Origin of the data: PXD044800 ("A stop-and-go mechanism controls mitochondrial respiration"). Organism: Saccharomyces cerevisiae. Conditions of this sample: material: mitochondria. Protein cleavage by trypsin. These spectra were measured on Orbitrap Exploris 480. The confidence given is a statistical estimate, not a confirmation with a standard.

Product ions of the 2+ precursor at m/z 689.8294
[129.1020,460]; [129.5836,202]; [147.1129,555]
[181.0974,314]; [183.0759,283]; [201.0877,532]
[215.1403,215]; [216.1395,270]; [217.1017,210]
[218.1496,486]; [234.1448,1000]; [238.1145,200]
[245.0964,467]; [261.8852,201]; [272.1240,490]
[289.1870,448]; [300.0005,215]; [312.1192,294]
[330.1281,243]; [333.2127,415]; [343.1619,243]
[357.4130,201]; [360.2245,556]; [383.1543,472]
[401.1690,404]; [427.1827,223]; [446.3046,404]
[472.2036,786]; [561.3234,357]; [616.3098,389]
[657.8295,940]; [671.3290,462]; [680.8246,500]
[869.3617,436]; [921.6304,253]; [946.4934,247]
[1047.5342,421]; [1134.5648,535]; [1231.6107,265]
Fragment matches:
m/z 129.1020: y1-H2O
m/z 147.1129: y1
m/z 181.0974: b2-CH4SO
m/z 217.1017: a2
m/z 234.1448: y2
m/z 245.0964: b2
m/z 333.2127: y3
m/z 446.3046: y4
m/z 561.3234: y5
m/z 616.3098: y11 2+
m/z 657.8295: precursor-CH4SO 2+
m/z 680.8246: precursor-H2O 2+
m/z 869.3617: b8-CH4SO
m/z 946.4934: y8
m/z 1047.5342: y9
m/z 1134.5648: y10
m/z 1231.6107: y11
Shortlist:
1) M[+15.9949]PSTEQQDIVSK: 99%
Theoretical neutral mass: 1377.6446 Da | Error: -0.3 ppm | Bond coverage: 9 of 11 | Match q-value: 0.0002 | Source protein: Cytochrome c oxidase subunit 5A, mitochondrial (COX5A, P00424) | Protein positions: 41-52 | Organism: Saccharomyces cerevisiae | Precursor neutral mass: 1377.644 Da | Stretches of unproven order: E5-Q7